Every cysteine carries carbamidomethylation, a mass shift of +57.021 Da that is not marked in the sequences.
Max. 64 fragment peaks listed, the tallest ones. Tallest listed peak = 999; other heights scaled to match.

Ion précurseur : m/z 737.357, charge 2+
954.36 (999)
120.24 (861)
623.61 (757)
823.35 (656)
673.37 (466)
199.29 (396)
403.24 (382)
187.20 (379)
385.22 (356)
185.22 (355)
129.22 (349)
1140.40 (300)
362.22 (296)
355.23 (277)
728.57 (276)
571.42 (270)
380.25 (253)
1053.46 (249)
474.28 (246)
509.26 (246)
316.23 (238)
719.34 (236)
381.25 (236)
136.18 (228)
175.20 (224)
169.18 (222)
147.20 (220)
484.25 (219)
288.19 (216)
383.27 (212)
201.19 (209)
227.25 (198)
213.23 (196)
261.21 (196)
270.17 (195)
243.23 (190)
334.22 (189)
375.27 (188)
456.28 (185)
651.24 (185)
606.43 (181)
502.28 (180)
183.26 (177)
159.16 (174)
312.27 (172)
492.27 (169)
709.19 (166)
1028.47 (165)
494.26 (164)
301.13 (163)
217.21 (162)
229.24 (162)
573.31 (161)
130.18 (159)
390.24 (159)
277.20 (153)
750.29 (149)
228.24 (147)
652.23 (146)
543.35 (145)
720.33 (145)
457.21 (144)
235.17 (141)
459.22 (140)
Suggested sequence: EGFSVMSLNFTNK (99%)
Chemical formula: C65H100N16O21S
Explained intensity: 41%
Protein: Uncharacterized protein (SPN3US_0099, G5DEJ2)
Residues: 199-211
Observed mass: 1472.699 Da
Stretches of unproven order: E1-G2, S7-N9
Peak labels: immonium F 120.24; y(1)-H2O 129.22; y(1) 147.20; a(2) 159.16; b(2) 187.20; y(2) 261.21; b(3)-H2O 316.23; b(3) 334.22; y(3) 362.22; b(4)-H2O or y(7)-H2O++ 403.24; a(5) or y(4)-NH3 492.27; b(5)-H2O 502.28; y(4) 509.26; b(6) 651.24; y(6)-NH3 719.34; parent-H2O++ 728.57; y(7) 823.35; y(8) 954.36; y(9) 1053.46; y(10) 1140.40

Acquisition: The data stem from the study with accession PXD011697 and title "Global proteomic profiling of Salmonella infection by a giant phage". The sample is from Salmonella phage SPN3US. Experimental condition: material: cells; medium: M9CA medium with glucose. The protease here was trypsin. The instrument in this experiment was Orbitrap Fusion Lumos. The fragment scans are low resolution (about ±0.5 m/z).